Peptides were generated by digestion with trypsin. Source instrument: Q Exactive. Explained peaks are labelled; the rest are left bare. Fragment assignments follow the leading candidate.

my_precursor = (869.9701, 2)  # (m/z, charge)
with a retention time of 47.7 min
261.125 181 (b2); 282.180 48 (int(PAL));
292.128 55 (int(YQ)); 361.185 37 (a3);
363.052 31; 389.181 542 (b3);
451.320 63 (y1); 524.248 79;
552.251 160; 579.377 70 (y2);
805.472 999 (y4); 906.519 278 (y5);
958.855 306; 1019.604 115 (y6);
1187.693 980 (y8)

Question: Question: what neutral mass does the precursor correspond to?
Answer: In daltons, 1737.926, from (m/z − 1.00728) × 2.

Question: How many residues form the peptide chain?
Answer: Residue count: 12.

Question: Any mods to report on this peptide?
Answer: Reportable modification: yes; a TMTpro tag on K12.

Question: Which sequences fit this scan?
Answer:
1. PYQYPALTPEQK[+304.2071] (confidence 99%)

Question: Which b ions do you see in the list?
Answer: b2 and b3.

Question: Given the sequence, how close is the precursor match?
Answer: Calc. m/z 869.9704, error -0.3 ppm.